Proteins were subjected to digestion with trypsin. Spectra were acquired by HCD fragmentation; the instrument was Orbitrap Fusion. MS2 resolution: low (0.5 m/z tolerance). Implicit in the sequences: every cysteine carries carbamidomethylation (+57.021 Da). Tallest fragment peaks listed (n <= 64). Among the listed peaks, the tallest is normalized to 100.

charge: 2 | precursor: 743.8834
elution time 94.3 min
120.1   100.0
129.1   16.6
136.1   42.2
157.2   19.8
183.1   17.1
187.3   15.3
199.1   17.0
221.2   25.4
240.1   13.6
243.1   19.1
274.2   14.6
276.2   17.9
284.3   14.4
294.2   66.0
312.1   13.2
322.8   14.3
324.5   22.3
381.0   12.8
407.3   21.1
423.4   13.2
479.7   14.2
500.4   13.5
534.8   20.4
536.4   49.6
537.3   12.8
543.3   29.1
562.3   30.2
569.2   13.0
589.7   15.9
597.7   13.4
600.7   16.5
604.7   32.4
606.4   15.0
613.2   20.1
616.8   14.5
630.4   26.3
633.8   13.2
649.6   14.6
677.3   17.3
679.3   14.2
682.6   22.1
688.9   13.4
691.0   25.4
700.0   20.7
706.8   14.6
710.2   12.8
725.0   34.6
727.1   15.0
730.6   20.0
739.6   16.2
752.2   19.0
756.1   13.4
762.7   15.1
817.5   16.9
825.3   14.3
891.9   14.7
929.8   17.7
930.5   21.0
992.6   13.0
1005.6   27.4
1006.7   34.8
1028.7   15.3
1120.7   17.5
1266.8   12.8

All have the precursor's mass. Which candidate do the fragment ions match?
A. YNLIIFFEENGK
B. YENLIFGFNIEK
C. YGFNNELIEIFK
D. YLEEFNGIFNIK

Final answer: C, YGFNNELIEIFK.

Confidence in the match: 99%
Assignments:
120.1	immonium F
294.2	y2
536.4	y4
1005.6	y8
221.2	b2
407.3	y3
276.2	y2-H2O
129.1	y1-H2O
762.7	y6
1266.8	y10
537.3	y4 isotope